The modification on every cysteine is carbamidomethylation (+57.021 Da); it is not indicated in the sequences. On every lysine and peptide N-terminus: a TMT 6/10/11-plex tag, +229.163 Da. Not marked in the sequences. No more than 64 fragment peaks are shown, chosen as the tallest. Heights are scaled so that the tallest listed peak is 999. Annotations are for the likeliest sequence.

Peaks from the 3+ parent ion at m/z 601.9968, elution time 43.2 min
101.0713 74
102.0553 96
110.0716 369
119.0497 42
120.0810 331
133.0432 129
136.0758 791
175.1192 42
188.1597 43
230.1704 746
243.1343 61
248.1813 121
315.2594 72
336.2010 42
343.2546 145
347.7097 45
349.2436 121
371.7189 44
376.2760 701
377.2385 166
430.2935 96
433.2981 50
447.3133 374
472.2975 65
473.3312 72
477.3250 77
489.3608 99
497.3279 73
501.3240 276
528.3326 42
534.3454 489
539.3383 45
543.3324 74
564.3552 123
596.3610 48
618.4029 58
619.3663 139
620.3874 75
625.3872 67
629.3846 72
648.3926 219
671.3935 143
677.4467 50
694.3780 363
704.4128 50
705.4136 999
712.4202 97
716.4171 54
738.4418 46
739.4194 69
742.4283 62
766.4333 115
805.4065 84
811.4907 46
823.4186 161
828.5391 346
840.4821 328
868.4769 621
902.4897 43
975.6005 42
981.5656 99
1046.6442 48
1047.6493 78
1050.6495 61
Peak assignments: 376.2760 = y1 +K; 447.3133 = y2 +A; 534.3454 = y3 +S; 694.3780 = y4 +C; 823.4186 = y5 +E; 343.2546 = b1 +I; 501.3240 = b3 +SA; 648.3926 = b4 +F; 705.4136 = b5 +G; 868.4769 = b6 +Y; 981.5656 = b7 +L; 805.4065 = y5-H2O; 315.2594 = a1; 473.3312 = a3; 840.4821 = a6; 902.4897 = parent²⁺; 243.1343 = internal LE; 102.0553 = immonium E; 120.0810 = immonium F; 133.0432 = immonium C(cam); 136.0758 = immonium Y; 230.1704 = cleaved tag
ID: ISAFGYLECSAK
Certainty: 99%
Precursor mass error: +2.4 ppm
Matched intensity: 67%
Order taken from the database: S2-A3

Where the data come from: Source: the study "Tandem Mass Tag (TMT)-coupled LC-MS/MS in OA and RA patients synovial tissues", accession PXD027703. Taxon: Homo sapiens. Proteolysis was carried out with trypsin. Recorded with HCD fragmentation (instrument: Q Exactive).